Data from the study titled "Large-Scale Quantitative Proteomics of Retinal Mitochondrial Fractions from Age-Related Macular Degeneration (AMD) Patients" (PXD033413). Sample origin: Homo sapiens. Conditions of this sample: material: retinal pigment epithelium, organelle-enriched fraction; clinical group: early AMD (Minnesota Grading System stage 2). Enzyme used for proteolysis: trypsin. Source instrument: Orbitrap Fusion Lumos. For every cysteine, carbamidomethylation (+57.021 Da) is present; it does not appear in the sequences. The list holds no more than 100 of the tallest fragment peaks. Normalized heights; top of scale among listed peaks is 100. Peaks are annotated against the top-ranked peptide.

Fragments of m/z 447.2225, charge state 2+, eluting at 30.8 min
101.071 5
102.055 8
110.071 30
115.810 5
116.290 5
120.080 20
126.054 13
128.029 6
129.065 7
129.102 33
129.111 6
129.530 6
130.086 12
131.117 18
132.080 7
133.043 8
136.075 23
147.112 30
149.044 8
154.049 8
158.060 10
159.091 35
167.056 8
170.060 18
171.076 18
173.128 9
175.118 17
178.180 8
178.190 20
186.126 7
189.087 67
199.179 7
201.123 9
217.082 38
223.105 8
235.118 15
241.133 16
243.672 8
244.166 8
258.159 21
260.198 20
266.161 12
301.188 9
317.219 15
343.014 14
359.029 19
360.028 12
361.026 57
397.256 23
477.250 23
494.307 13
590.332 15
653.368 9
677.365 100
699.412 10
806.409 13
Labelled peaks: 102.055: immonium E | 129.102: y1-18 | 130.086: y1-17 | 133.043: immonium C(cam) | 147.112: y1 | 189.087: a2 | 217.082: b2 | 260.198: y2 | 317.219: y3 | 477.250: y4 | 590.332: y5 | 677.365: y6 | 806.409: y7
Peptide: SESLCGLK (99%)
Modifications: only the fixed ones; Theoretical neutral mass: 892.4324 Da; Precursor error: -2.2 ppm; Bond coverage: 7 of 7; Organism: Homo sapiens; Peptide ends: one end was not made by the enzyme; Residues the ladder does not order: none